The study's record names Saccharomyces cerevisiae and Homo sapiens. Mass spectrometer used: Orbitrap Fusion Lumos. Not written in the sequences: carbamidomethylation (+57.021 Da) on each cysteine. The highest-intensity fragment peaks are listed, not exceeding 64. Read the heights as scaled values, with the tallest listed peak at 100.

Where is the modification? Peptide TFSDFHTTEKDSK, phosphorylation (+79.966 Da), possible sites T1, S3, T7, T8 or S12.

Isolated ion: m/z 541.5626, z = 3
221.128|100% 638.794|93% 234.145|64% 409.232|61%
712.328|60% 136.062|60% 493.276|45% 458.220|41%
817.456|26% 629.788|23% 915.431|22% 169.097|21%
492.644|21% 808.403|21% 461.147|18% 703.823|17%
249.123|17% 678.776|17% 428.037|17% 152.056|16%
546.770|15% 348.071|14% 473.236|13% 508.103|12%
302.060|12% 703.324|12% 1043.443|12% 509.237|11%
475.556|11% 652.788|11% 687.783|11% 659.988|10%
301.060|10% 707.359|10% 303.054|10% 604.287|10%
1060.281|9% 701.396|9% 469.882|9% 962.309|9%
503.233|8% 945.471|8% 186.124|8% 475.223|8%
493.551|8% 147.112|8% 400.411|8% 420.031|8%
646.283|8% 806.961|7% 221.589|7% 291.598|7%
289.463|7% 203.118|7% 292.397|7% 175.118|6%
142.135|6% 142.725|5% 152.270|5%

The observation of b2+ at 249.123 and y11++ at 687.783 is consistent with S3 and inconsistent with T1. The site that agrees with y8++ at 473.236, y9++ at 546.770 and y7+ at 808.403 is S3 and not T7. The signal assigned to y8++ at 473.236, y9++ at 546.770 and y7+ at 808.403 is compatible with S3 and not with T8. The modification is located at S3, i.e. TFS(+79.97)DFHTTEKDSK.

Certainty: 0.99
Assignments: 221.128 a2+, 638.794 y11-H3PO4++, 234.145 y2+, 712.328 y12-H3PO4++, 808.403 y7+, 249.123 b2+, 678.776 y11-H2O++, 546.770 y9++, 473.236 y8++, 687.783 y11++, 707.359 y6+, 604.287 y10++, 945.471 y8+, 147.112 y1+, 646.283 b11-H3PO4++